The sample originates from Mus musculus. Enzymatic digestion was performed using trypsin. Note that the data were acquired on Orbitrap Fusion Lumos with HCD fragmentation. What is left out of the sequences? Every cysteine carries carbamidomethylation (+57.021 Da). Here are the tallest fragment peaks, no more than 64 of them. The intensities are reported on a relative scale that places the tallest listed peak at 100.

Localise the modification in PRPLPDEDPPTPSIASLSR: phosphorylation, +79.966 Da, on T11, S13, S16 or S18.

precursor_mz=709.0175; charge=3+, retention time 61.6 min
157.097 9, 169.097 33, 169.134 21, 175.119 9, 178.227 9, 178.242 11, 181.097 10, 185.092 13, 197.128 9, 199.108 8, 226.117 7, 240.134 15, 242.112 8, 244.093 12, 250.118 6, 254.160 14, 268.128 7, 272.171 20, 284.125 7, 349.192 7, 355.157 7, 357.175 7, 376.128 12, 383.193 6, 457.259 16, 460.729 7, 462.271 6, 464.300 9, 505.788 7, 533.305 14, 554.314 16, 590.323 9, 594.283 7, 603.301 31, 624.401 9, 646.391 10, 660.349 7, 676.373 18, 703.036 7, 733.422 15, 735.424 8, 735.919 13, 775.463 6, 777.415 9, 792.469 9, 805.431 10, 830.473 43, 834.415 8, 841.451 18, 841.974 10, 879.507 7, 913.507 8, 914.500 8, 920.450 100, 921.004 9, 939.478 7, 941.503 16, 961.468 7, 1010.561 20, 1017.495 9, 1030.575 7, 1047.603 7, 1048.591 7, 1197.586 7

Localized to T11: PRPLPDEDPPT(+79.97)PSIASLSR. Judged by y7 at 733.422 and y8 at 830.473, the fit is to T11 and not to S13. Agreement with y5 at 533.305, y7 at 733.422 and y8 at 830.473 is found for T11 but not for S16. Putting the modification on T11 matches y5 at 533.305, y7 at 733.422 and y8 at 830.473; putting it on S18 does not.

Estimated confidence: very high
What each peak is: 175.119 y1, 462.271 y4, 533.305 y5, 646.391 y6, 733.422 y7, 830.473 y8, 603.301 y11++, 254.160 b2, 464.300 b4, 676.373 b6, 805.431 b7, 920.450 b8, 460.729 b8++, 1017.495 b9, 913.507 y9-H3PO4, 457.259 y9-H3PO4++, 1010.561 y10-H3PO4, 505.788 y10-H3PO4++, 554.314 y11-H3PO4++, 272.171 b5-H2O++, 1197.586 b11-H3PO4, 157.097 internal PS-CO, 185.092 internal PS, 376.128 internal PPT(+79.97)